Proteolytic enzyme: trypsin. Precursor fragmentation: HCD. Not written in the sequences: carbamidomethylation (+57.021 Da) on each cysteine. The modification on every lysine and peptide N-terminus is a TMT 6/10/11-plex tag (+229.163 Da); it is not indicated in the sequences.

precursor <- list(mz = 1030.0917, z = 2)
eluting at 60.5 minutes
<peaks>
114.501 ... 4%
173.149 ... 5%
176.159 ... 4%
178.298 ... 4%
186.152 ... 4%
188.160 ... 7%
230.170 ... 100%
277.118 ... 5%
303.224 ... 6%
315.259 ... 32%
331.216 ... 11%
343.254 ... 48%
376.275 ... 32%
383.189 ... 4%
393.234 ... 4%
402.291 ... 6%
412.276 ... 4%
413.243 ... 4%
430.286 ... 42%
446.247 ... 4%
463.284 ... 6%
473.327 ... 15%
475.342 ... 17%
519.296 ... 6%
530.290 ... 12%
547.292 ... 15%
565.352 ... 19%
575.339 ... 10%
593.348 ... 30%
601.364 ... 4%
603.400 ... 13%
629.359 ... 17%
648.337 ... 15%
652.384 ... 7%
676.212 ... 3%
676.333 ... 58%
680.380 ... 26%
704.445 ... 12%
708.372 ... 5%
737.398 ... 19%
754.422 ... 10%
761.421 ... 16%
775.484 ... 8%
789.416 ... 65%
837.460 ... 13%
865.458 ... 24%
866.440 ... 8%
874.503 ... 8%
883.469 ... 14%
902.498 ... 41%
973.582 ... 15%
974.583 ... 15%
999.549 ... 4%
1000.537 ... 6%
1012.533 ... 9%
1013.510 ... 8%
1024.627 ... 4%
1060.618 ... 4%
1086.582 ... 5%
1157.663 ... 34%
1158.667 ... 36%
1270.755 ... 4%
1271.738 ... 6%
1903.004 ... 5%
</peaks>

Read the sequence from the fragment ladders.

Since the precursor at m/z 1030.0917 has charge 2+, its neutral mass is 2058.169 Da.

Take water plus a proton (19.018) as the start and read the y series from the C-terminus:
y1 376.275: +357.257 = K(+229.16)
y2 475.342: +99.067 = V
y3 603.400: +128.058 = Q
y4 704.445: +101.045 = T
y5 775.484: +71.039 = A
y7 973.582: +198.098 = perhaps P + T (order unknown)
y8 1060.618: +87.036 = S
y9 1157.663: +97.045 = P
y10 1270.755: +113.092 = L/I
Last y ion to whole peptide (MH+): 788.42 = a stretch that the mass alone does not identify

The b series is read from the N-terminus and starts from a proton (1.007):
b1 331.216: +330.209 = T with the terminal +229.16
b3 547.292: +216.076 = perhaps D + T, or E + S (order unknown)
b4 676.333: +129.041 = E
b5 789.416: +113.083 = L/I
b6 902.498: +113.082 = L/I
b7 999.549: +97.051 = P
b8 1086.582: +87.033 = S

Partial sequence: T(216.076 Da)ELLPS(198.098 Da)ATQVK. Read L as L or I.

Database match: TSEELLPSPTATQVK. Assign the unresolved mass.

SE accounts for the 216.076 gap (calc. 216.075).
PT accounts for the 198.098 gap (calc. 198.100).
Whole peptide: calculated 2058.161 Da, measured 2058.169.

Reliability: secure
Ion assignments:
mz,ion
376.275,y1
475.342,y2
603.400,y3
704.445,y4
775.484,y5
973.582,y7
1060.618,y8
1157.663,y9
1270.755,y10
331.216,b1
547.292,b3
676.333,b4
789.416,b5
902.498,b6
999.549,b7
1086.582,b8
303.224,a1
519.296,a3
648.337,a4
761.421,a5
874.503,a6
383.189,PSPT internal
230.170,whole tag
974.583,y7 13C
1158.667,y9 13C